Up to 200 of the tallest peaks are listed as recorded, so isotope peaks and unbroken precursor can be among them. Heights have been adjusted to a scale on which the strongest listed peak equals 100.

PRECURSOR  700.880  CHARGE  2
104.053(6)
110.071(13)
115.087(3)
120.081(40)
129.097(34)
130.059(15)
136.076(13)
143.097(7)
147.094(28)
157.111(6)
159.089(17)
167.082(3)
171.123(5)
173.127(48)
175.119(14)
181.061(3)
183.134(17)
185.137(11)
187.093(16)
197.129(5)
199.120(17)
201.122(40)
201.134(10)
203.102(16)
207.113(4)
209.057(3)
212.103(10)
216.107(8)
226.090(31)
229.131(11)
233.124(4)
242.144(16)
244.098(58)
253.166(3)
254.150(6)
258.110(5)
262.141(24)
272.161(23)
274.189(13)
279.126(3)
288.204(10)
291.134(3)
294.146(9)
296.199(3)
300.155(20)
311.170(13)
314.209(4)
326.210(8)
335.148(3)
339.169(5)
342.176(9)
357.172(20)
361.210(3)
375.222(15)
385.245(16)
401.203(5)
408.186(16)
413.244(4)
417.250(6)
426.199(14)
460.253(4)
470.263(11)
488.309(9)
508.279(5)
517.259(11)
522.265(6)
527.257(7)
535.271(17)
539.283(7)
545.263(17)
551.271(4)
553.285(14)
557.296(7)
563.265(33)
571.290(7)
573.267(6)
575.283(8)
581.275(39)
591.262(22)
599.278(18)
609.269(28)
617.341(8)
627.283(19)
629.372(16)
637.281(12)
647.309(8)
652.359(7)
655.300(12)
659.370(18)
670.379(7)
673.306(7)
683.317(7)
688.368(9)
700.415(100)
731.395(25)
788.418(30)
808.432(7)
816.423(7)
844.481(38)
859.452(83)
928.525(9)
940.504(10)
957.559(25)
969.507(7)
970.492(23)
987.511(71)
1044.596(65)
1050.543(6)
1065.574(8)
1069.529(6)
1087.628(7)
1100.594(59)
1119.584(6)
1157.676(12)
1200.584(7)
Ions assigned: y2 = 262.141 | y3 = 375.222 | y4 = 488.309 | y5 = 617.341 | y6 = 731.395 | y7 = 844.481 | y8 = 957.559 | y9 = 1044.596 | y10 = 1157.676 | b3 = 357.172 | b5 = 557.296 | b6 = 670.379 | b3-H2O = 339.169 | b4-H2O = 426.199 | b5-H2O = 539.283 | b6-H2O = 652.359
Candidate sequences:
1. ENISLLNEIIDK	good, 90%
Chemical formula: C61H105N15O22; Theoretical neutral mass: 1399.7559 Da; Share of listed intensity explained: 16%; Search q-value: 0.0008; Observed mass: 1399.745 Da; Residues the ladder does not order: E1-N2, D11-K12

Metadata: Digestion enzyme: trypsin.